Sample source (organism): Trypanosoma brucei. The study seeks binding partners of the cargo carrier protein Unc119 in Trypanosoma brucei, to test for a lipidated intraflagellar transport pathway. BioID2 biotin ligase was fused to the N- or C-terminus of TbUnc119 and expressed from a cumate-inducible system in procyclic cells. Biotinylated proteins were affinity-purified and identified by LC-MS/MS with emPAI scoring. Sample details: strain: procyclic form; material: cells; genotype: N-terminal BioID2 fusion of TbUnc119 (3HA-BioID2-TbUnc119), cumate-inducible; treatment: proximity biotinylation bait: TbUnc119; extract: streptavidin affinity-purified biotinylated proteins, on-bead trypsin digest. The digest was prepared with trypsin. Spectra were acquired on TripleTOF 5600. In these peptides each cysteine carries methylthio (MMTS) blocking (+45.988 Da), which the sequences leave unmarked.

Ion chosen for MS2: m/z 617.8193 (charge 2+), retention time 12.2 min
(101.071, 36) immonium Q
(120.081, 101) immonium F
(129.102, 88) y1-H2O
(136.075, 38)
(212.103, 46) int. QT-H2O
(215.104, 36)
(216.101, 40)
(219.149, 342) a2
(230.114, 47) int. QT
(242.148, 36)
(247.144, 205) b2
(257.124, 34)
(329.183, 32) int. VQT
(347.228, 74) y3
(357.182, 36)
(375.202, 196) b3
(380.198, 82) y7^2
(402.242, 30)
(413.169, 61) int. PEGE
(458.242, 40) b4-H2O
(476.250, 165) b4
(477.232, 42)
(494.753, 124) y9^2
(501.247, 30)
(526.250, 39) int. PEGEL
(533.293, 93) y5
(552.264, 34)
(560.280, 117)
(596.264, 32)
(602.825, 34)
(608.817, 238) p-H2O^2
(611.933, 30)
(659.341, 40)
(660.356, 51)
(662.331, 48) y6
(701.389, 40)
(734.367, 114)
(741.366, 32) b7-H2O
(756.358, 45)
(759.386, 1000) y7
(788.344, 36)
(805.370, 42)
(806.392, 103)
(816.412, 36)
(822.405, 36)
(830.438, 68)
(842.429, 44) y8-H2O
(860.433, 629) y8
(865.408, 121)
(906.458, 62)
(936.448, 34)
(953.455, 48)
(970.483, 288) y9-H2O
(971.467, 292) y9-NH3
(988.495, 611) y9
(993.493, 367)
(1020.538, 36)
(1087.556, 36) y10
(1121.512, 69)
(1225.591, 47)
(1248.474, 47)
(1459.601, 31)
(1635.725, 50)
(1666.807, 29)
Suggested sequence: FVQTPEGELSK
ID confidence: firm
Calculated mass: 1233.6241 Da
Precursor mass error: -0.1 ppm
Intensity explained: 70%
Source protein: RuvB-like helicase (Tb04.29M18.640, Q583J3)
Location: 225-235
Species: Trypanosoma brucei
Residues the ladder does not order: G7-E8, L9-K11